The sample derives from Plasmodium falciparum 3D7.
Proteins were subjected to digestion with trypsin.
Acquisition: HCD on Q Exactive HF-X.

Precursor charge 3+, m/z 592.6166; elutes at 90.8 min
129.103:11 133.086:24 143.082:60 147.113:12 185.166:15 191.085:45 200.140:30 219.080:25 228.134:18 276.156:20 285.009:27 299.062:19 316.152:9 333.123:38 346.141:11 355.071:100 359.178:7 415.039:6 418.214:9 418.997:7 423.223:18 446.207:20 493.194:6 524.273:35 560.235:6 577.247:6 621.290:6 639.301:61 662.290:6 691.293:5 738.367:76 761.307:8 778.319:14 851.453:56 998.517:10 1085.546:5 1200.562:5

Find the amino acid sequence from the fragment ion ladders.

The precursor m/z of 592.6166 at charge 3+ translates to a neutral mass of 1774.828 Da.

y-ion ladder, read starting at the C-terminus, from H2O plus a proton (19.018):
y1 147.113: +128.095 = K
y2 276.156: +129.043 = E
y3 423.223: +147.067 = F
y4 524.273: +101.050 = T
y5 639.301: +115.028 = D
y6 738.367: +99.066 = V
y7 851.453: +113.086 = L/I
y8 998.517: +147.064 = F
y9 1085.546: +87.029 = S
From the final y ion to the full peptide (MH+): 690.29 = a gap that this step does not resolve

For the b series, read from the N-terminus and start from a proton (1.007):
b2 219.080: +218.073 = a gap consistent with A + M(+15.99), or M + S
b3 333.123: +114.043 = N
b4 446.207: +113.084 = L/I
b5 577.247: +131.040 = M
b6 691.293: +114.046 = N
b7 778.319: +87.026 = S

Result: <218.073>NLMNSFLVDTFEK, incomplete where a mass is shown. L = Leu or Ile.

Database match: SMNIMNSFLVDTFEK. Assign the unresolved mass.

218.073 = SM (calculated 218.073)
The whole peptide comes to 1774.827 Da, against 1774.828 measured.

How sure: high, 99%
Ions assigned: y1 147.11, y2 276.16, y3 423.22, y4 524.27, y5 639.30, y6 738.37, y7 851.45, y8 998.52, y9 1085.55, b2 219.08, b3 333.12, b4 446.21, b5 577.25, b6 691.29, b7 778.32, y1-H2O 129.10, y5-H2O 621.29, b7-NH3 761.31, a2 191.09, a4 418.21, int. NI-CO 200.14, int. NI 228.13, int. VDT 316.15, int. DTFE 493.19